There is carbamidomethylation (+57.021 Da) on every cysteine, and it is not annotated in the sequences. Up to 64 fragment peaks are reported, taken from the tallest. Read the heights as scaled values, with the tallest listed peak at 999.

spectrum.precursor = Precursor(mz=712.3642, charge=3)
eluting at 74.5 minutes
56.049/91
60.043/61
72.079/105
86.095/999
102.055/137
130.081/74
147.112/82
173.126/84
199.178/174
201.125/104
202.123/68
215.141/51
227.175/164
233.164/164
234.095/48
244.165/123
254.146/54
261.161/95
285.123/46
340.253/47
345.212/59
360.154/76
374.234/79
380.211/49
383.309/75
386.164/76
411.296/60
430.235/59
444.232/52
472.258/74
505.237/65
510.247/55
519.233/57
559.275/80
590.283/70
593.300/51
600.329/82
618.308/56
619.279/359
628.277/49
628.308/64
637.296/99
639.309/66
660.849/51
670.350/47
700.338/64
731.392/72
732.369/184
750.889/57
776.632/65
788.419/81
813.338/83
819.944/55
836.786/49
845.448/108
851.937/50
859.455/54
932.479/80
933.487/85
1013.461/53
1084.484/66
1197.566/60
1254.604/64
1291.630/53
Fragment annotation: 60.043 [imm. S], 72.079 [imm. V], 86.095 [imm. L/I], 102.055 [imm. E], 147.112 [y1], 199.178 [int(LL-CO)], 227.175 [int(LL)], 233.164 [a2], 244.165 [y2], 261.161 [b2], 345.212 [y3], 386.164 [int(GAQE)], 505.237 [y4], 618.308 [b5], 619.279 [y5], 731.392 [b6], 732.369 [y6], 788.419 [b7], 845.448 [y7], 859.455 [b8], 932.479 [y8], 933.487 [y8 M+1]
Top candidate: IFVEELGAQESSLLNCTPK, confident
Modifications: only the fixed ones
Chemical formula: C93H151N23O32S
Theoretical neutral mass: 2134.0616 Da
Backbone bonds with an ion: 13 of 18
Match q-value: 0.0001
Source protein: phosphoglucomutase (alpha-D-glucose-1,6-bisphosphate-dependent) (L484_011993, W9RGV2)
Order taken from the database: I1-F2, V3-E5, Q9-S11

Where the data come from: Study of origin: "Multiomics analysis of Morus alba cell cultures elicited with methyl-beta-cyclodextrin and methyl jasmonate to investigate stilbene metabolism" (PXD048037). Organism: Morus alba. Experimental condition: material: suspension culture cells; extract: total protein, phenol extraction, tryptic digest. Proteins were digested with trypsin. Instrument: 6550 iFunnel Q-TOF LC/MS (fragmentation by CID).